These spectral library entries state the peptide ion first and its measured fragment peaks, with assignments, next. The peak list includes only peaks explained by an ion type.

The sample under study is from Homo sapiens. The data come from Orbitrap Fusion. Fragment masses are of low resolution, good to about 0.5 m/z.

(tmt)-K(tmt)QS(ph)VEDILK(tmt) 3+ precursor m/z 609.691
1014.44;4.8% [y(7)-H3PO4]
945.47;10.5% [y(6)]
846.37;8.1% [y(5)]
828.40;3.5% [y(5)-H2O]
726.30;5.3% [b(8)^2+]
717.39;16.0% [y(4)]
677.21;7.8% [b(8)-H3PO4^2+]
669.75;10.0% [b(7)^2+]
620.85;16.2% [y(8)^2+ or b(7)-H3PO4^2+]
603.62;14.3% [p-H2O^3+]
602.36;40.5% [y(3)]
564.26;100.0% [b(6)-H3PO4^2+]
555.66;17.1% [b(5)^2+]
506.75;19.1% [b(5)-H3PO4^2+]
489.24;22.3% [y(2)]
442.23;19.5% [b(4)-H3PO4^2+ or b(3)^2+]
392.76;27.3% [b(3)-H3PO4^2+]
376.25;14.4% [y(1)]
358.27;9.7% [b(2)^2+ or y(1)-H2O]
P(correct): 99%

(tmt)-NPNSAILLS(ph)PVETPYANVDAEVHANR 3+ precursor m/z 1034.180
1455.58;52.8% [y(13)]
1121.49;36.0% [b(9)-H3PO4]
1052.40;24.0% [b(8)]
940.40;54.6% [b(7) M+1]
939.47;100.0% [b(7)]
911.34;43.6% [y(8)]
826.38;80.8% [b(6)]
796.30;57.7% [y(7)]
769.90;23.0% [y(14)-H2O^2+]
728.52;23.9% [y(13)^2+]
724.03;23.5% [b(12)-H3PO4^2+]
713.31;82.9% [b(5)]
695.26;26.1% [b(5)-H2O]
595.94;54.1% [y(16)^3+]
497.09;42.4% [y(4)]
344.20;43.1% [b(1)]
343.22;23.1% [y(3)-NH3]
175.07;39.0% [y(1)]
P(correct): 85%
Runners-up: (tmt)-NPNSAILLSPVET(ph)PYANVDAEVHANR, 15%

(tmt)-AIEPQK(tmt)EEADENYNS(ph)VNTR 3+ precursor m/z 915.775
1237.58;11.0% [b(18)-H3PO4^2+ or b(7)-NH3]
1101.80;32.3% [y(16)^2+]
1079.93;56.7% [b(15)-H3PO4^2+]
988.37;24.4% [b(13)^2+]
949.35;30.4% [y(8)-H3PO4]
906.97;21.0% [b(12)^2+]
897.95;13.4% [b(12)-H2O^2+]
849.81;25.6% [b(11)^2+]
785.36;100.0% [b(10)^2+]
692.40;18.7% [b(8)^2+]
627.91;18.2% [b(7)^2+]
543.19;51.5% [b(3)]
489.19;15.4% [y(4)]
414.19;11.9% [b(2)]
390.29;11.5% [y(3)]
P(correct): 95%

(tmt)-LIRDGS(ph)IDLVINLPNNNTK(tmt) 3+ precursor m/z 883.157
1293.67;9.8% [b(10)-H3PO4]
1256.59;11.3% [y(9)]
1194.56;12.8% [b(9)-H3PO4]
1082.58;8.8% [b(8)-H3PO4 M+1]
1081.51;15.0% [b(8)-H3PO4]
917.37;48.3% [y(6) M+1]
916.40;82.6% [y(6)]
900.35;8.8% [y(6)-NH3 M+1]
899.42;13.4% [y(6)-NH3]
819.43;16.6% [y(5)]
810.04;13.7% [b(12)^2+]
802.37;9.3% [y(5)-NH3]
761.14;44.4% [b(12)-H3PO4^2+]
705.30;14.9% [y(4)]
704.03;17.2% [b(11)-H3PO4^2+]
696.51;18.8% [b(10)^2+]
647.52;77.2% [b(10)-H3PO4^2+]
597.97;51.2% [b(9)-H3PO4^2+]
591.27;14.5% [y(3)]
590.44;48.8% [b(8)^2+]
541.48;100.0% [b(8)-H3PO4^2+]
483.83;16.0% [b(7)-H3PO4^2+]
477.27;12.7% [y(2)]
458.88;21.5% [y(6)^2+]
427.38;30.7% [b(6)-H3PO4^2+]
376.23;14.7% [y(1)]
364.16;8.8% [b(4)^2+]
P(correct): 99%